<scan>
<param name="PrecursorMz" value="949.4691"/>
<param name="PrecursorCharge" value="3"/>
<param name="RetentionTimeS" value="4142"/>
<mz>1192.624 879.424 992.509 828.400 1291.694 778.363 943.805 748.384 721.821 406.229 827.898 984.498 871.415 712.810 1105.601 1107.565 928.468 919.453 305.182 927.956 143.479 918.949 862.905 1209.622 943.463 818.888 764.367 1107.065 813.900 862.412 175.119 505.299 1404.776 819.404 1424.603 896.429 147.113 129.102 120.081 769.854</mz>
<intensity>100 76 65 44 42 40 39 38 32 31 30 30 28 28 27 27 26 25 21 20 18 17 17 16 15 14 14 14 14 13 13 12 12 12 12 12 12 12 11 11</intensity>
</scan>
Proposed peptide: EFDNKGVRDYAM[Oxidation]IVSLLMNEVTSAK
Match confidence: very strong, 99%
Chemical formula: C123H200N32O41S2 | Monoisotopic mass: 2845.3990 Da | Cleavages seen: 12 of 24 | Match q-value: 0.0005 | From protein: Chromosome condensation protein dpy-27 (dpy-27, P48996) | Residues: 1138-1162 | Species: Caenorhabditis elegans | Precursor neutral mass: 2845.385 Da
Peak assignments:
| m/z | ion |
|---|---|
| 147.113 | y1 |
| 305.182 | y3 |
| 406.229 | y4 |
| 505.299 | y5 |
| 748.384 | y7 |
| 879.424 | y8 |
| 992.509 | y9 |
| 1105.601 | y10 |
| 1192.624 | y11 |
| 1291.694 | y12 |
| 1404.776 | y13 |
| 1107.065 | y20++ |
| 721.821 | b12++ |
| 778.363 | b13++ |
| 827.898 | b14++ |
| 871.415 | b15++ |
| 927.956 | b16++ |
| 984.498 | b17++ |
| 129.102 | y1-H2O |
| 928.468 | b8-H2O |
| 712.810 | b12-H2O++ |
| 769.854 | b13-NH3++ |
| 818.888 | b14-H2O++ |
| 862.905 | b15-NH3++ |
| 918.949 | b16-H2O++ |
| 943.463 | precursor-H2O+++ |
| 943.805 | precursor-NH3+++ |
| 120.081 | imm(F) |
| 828.400 | b14++ isotope |
| 919.453 | b16-H2O++ isotope |
| 1107.565 | y20++ isotope |

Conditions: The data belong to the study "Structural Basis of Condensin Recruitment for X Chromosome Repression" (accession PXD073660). Sample organism: Caenorhabditis elegans. Conditions of this sample: treatment: BS3 cross-linking; dose: 0.5 mM BS3; extract: in-gel trypsin digest of cross-linked bands. Cleaved with trypsin. Recorded on Orbitrap Ascend.